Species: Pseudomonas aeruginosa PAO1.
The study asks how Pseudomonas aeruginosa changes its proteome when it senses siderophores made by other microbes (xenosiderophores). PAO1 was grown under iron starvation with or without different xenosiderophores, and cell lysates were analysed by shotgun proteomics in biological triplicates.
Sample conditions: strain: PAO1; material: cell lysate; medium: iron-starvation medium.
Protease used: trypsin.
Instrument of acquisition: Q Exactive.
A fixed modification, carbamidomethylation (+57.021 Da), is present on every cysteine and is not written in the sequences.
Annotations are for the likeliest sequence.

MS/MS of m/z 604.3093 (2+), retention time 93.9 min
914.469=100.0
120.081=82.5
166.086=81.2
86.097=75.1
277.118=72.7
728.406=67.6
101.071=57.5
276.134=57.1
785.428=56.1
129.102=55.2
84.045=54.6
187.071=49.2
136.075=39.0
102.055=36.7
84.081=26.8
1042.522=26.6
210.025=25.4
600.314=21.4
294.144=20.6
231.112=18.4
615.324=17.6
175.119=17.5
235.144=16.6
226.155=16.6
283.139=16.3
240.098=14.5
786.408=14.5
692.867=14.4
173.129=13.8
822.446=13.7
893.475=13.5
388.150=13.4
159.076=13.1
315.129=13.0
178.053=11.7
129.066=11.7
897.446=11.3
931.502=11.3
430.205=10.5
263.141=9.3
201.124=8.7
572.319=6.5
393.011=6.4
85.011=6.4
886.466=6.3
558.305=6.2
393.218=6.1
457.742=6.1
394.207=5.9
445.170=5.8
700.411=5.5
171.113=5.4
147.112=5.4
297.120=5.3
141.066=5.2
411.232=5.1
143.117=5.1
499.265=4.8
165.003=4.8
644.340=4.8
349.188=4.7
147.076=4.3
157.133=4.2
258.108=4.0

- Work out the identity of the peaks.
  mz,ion
914.469,b9
120.081,imm. F
166.086,y1
86.097,imm. L/I
277.118,y2-NH3
728.406,b7
101.071,imm. Q
276.134,y2-H2O
785.428,b8
84.045,imm. E-H2O
187.071,internal-GE
102.055,imm. E
84.081,imm. K-NH3
1042.522,b10
600.314,internal-PGQFGL
294.144,y2
615.324,b6
226.155,b2
283.139,internal-PGQ
240.098,internal-EQ-H2O
159.076,internal-GE-CO
315.129,internal-GEQ
897.446,b9-NH3
430.205,internal-PGQF
558.305,b5
393.218,b8^2
457.742,b9^2
394.207,b4-NH3
700.411,a7
171.113,internal-GL
297.120,internal-GEQ-H2O
411.232,b4
143.117,internal-GL-CO
258.108,internal-EQ

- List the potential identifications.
  KPGQFGLGEQF
Match probability: 0.99